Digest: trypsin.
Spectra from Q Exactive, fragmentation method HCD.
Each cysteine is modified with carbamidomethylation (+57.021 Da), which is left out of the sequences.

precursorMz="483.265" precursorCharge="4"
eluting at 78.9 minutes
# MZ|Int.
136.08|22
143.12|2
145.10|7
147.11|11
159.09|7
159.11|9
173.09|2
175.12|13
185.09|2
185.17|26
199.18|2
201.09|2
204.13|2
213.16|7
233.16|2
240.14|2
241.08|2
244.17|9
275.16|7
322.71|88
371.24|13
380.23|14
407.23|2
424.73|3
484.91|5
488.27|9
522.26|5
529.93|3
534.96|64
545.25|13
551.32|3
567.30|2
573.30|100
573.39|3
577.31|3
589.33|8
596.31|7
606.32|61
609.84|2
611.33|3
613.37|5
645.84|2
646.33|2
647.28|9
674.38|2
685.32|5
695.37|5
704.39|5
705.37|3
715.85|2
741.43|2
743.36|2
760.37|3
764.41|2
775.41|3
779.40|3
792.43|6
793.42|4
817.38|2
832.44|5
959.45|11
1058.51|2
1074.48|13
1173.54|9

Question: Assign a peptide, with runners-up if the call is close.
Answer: IVDGRVVSETN[Deamidated]DTRVLR
Est. probability: 98%

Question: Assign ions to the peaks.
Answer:
- 175.12: y1
- 185.17: a2
- 213.16: b2
- 322.71: y5++
- 380.23: y6++
- 488.27: y8++
- 534.96: y14+++
- 573.30: y15+++
- 596.31: y10++
- 606.32: y16+++
- 645.84: y11++
- 695.37: y12++
- 793.42: y14-NH3++